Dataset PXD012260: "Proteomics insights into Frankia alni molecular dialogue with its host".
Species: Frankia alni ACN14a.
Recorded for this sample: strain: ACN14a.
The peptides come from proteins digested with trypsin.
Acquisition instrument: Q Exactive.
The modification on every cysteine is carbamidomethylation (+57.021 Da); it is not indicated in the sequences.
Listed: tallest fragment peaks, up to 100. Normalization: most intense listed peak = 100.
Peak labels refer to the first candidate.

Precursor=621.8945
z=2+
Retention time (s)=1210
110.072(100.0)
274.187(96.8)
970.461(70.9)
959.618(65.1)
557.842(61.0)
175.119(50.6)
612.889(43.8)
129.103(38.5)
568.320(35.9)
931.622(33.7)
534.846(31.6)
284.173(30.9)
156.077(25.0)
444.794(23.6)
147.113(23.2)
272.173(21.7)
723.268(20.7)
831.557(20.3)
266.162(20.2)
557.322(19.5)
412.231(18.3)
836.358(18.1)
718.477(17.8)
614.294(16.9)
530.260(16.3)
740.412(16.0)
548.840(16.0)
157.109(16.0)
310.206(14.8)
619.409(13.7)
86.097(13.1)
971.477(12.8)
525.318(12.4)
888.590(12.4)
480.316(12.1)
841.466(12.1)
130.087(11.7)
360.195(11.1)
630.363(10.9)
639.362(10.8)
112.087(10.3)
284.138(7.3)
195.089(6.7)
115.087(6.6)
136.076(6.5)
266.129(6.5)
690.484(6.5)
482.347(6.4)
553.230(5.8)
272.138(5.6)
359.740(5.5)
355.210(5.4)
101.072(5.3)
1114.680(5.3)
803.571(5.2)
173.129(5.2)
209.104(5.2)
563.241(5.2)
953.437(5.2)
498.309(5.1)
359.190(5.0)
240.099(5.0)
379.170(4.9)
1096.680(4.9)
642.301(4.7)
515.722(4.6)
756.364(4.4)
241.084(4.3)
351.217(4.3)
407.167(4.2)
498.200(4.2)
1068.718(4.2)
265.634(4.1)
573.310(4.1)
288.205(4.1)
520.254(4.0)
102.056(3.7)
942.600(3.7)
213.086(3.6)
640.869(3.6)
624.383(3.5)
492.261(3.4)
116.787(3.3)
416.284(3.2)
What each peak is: 110.07: immonium H, 959.62: b9, 612.89: p-H2O(2+), 129.10: y1-H2O, 931.62: a9, 284.17: y2, 444.79: b8(2+), 147.11: y1, 831.56: b7, 266.16: y2-H2O, 412.23: y4, 718.48: b6, 548.84: b10(2+), 310.21: b5(2+), 619.41: b5, 86.10: immonium L/I, 525.32: y5, 888.59: b8, 480.32: b9(2+), 130.09: y1-NH3, 112.09: immonium R-NH3, 690.48: a6, 482.35: b4, 359.74: b6(2+), 355.21: y3, 1096.68: b10, 942.60: b9-NH3, 624.38: y6, 416.28: b7(2+)
Matches:
1) RVLLHVLGAHK: high, 99%
Theoretical neutral mass: 1241.7721 Da
From protein: Glycosyltransferase 2-like domain-containing protein (FRAAL6262, Q0RCE0)